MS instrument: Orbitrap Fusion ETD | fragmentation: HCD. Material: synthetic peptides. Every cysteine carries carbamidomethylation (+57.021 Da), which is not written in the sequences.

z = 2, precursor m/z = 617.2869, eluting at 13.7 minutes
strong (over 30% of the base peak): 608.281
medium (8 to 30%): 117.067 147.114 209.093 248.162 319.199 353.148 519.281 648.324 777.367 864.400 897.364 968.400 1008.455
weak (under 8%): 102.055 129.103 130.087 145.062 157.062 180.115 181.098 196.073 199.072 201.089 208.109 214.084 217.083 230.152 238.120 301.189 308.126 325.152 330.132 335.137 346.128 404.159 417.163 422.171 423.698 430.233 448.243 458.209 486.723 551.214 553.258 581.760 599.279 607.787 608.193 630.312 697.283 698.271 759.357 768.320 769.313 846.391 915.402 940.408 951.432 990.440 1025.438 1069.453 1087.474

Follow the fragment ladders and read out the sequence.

Precursor neutral mass is 1232.559 Da (m/z 617.2869, charge state 2+).

The y-ion series, read from the C-terminus, with a start of 19.018 (water plus a proton):
y1 147.114: +128.096 = K
y2 248.162: +101.048 = T
y3 319.199: +71.037 = A
y4 448.243: +129.044 = E
y5 519.281: +71.038 = A
y6 648.324: +129.043 = E
y7 777.367: +129.043 = E
y8 864.400: +87.033 = S
y9 951.432: +87.032 = S
y10 1008.455: +57.023 = G
From the last y ion to the whole peptide (MH+): 225.11 = tentatively P + Q, order unknown

Reading, N- to C-terminus: {225.11}GSSEEAEATK (unresolved stretches are given as masses).

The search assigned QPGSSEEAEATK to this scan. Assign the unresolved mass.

- QP: calculated 225.111, observed 225.11
Its calculated mass is 1232.552 Da, and the precursor gives 1232.559.

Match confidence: 0.99
Labelled peaks: 147.11: y1 | 248.16: y2 | 319.20: y3 | 448.24: y4 | 519.28: y5 | 648.32: y6 | 777.37: y7 | 864.40: y8 | 951.43: y9 | 1008.46: y10 | 553.26: y11++ | 129.10: y1-H2O | 130.09: y1-NH3 | 230.15: y2-H2O | 301.19: y3-H2O | 430.23: y4-H2O | 630.31: y6-H2O | 759.36: y7-H2O | 846.39: y8-H2O | 423.70: y8-H2O++ | 990.44: y10-H2O | 208.11: b2-H2O | 209.09: b2-NH3 | 353.15: b4-NH3 | 697.28: b7-H2O | 698.27: b7-NH3 | 768.32: b8-H2O | 897.36: b9-H2O | 968.40: b10-H2O | 1069.45: b11-H2O | 608.28: parent-H2O++ | 117.07: int GS-CO | 145.06: int GS | 199.07: int SE-H2O | 201.09: int EA | 217.08: int SE | 330.13: int EEA | 346.13: int SEE | 417.16: int SEEA | 102.06: imm(E) | 769.31: b8-H2O isotope